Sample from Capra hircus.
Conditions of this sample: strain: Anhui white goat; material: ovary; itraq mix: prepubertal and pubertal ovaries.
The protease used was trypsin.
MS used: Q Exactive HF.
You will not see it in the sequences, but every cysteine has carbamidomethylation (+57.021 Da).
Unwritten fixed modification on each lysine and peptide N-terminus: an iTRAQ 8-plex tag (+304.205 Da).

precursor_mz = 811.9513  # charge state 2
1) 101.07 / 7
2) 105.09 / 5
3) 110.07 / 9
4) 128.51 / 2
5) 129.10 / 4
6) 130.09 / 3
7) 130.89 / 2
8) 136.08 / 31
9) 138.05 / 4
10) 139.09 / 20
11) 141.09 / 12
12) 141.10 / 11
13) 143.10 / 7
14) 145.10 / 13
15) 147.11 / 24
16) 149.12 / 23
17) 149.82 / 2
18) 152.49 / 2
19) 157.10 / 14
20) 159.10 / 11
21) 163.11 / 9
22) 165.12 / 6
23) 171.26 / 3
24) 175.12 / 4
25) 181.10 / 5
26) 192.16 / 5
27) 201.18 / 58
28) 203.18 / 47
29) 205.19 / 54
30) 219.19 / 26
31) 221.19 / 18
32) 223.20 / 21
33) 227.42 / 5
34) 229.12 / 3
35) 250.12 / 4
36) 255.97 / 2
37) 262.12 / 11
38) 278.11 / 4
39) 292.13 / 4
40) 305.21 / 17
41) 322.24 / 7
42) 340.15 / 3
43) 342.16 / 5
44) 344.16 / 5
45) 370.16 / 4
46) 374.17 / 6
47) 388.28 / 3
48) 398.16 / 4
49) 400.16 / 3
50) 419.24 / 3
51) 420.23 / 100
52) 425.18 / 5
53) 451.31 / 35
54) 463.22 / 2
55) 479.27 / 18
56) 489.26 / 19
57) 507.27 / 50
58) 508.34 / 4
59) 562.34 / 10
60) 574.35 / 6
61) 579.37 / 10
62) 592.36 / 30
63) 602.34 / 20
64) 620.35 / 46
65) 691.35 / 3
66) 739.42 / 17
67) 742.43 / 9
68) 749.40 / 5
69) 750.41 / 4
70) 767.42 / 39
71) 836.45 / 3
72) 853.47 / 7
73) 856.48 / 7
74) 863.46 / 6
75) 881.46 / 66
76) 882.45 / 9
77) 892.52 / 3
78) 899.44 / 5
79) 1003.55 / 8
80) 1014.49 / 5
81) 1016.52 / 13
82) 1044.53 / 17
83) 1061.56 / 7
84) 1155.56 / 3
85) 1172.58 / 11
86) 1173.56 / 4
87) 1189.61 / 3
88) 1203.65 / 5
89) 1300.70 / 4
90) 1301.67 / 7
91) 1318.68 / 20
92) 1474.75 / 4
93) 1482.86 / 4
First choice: DSLFNYQK
Confidence: very high
Runners-up: none close
PTMs: only the fixed ones
Molecular formula: C60[13C]14H115N17[15N]2O21
Error: -2.8 ppm
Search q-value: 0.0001
Observed mass: 1621.888 Da
Annotation: 451.31 [y1], 579.37 [y2], 742.43 [y3], 856.48 [y4], 1003.55 [y5], 1203.65 [y7], 602.34 [y7 2+], 420.23 [b1], 507.27 [b2], 620.35 [b3], 767.42 [b4], 881.46 [b5], 1044.53 [b6], 1172.58 [b7], 562.34 [y2-NH3], 489.26 [b2-H2O], 749.40 [b4-H2O], 863.46 [b5-H2O], 1155.56 [b7-NH3], 479.27 [a2], 592.36 [a3], 1016.52 [a6], 262.12 [int. FN], 292.13 [int. YQ], 101.07 [imm(Q)], 136.08 [imm(Y)], 305.21 [whole tag]